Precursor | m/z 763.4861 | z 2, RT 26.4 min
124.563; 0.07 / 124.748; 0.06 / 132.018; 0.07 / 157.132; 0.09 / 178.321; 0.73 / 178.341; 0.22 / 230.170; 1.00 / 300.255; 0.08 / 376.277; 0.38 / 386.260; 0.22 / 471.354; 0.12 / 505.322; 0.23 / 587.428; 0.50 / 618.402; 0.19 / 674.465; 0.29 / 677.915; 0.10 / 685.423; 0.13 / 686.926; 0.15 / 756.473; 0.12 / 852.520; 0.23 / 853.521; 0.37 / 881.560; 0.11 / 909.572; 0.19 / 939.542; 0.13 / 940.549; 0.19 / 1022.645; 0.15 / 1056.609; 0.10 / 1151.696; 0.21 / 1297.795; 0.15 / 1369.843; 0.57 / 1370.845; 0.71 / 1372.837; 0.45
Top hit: [TMT6plex]-K[TMT6plex]SPHLEK[TMT6plex]
ID confidence: almost certain, 98%
Chemical formula: C61[13C]12H123N14[15N]3O17; Theoretical neutral mass: 1524.9596 Da; Precursor mass error: -1.3 ppm; Share of listed intensity explained: 36%; Cleavages seen: 5 of 6; Taxon: Homo sapiens
Annotation: whole tag = 230.170, y1 = 376.277, y2 = 505.322, b1 = 587.428, y3 = 618.402, b2 = 674.465, y5 = 852.520, y6 = 939.542

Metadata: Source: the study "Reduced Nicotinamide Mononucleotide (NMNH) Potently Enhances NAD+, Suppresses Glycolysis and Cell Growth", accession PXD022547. Species of origin: Homo sapiens. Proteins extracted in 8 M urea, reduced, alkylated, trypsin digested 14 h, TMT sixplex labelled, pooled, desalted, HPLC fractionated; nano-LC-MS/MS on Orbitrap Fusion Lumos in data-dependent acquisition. Conditions of this sample: material: cultured cells. Digestion of the proteins employed trypsin. Fragmentation was carried out by HCD, with Orbitrap Fusion Lumos as the instrument.